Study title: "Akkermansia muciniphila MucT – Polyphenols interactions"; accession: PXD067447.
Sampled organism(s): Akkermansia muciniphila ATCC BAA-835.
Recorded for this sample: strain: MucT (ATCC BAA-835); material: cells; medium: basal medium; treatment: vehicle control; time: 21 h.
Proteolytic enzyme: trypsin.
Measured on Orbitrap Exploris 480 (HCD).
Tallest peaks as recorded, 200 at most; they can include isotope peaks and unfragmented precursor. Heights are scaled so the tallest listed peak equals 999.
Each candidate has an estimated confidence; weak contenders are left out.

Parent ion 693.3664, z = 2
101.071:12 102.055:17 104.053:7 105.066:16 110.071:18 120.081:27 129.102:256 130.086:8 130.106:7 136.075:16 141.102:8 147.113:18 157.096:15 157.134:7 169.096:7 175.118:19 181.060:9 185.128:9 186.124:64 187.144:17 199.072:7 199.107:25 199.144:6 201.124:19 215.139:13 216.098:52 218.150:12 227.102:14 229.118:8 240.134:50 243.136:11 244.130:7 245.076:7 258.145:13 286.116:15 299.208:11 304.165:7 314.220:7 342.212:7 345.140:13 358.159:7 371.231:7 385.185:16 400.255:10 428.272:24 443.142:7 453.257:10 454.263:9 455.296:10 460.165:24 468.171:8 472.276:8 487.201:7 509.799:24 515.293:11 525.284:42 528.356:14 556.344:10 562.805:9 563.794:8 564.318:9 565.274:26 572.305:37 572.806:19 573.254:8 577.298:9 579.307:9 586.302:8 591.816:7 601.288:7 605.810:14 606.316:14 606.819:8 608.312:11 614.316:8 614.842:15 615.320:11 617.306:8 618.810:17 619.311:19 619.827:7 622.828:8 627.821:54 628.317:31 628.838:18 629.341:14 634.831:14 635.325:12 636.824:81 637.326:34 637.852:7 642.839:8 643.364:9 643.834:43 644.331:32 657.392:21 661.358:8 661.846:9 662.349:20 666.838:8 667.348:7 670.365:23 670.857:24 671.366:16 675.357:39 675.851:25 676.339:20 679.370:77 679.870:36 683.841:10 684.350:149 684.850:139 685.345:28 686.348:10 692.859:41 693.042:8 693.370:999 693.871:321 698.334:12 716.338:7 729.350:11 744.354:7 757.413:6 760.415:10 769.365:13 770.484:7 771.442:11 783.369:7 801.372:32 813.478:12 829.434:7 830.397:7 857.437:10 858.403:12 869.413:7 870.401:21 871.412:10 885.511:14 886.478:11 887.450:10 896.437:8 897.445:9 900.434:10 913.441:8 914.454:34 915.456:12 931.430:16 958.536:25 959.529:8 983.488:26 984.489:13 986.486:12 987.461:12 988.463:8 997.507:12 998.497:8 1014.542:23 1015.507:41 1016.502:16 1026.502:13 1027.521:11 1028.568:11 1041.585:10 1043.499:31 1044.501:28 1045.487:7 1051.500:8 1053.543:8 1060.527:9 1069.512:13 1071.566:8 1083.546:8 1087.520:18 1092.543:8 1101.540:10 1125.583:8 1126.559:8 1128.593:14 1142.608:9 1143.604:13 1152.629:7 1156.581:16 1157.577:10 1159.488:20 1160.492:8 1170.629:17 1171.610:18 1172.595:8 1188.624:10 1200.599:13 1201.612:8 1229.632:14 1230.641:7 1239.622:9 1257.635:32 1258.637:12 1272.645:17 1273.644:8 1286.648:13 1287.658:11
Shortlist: no reliable match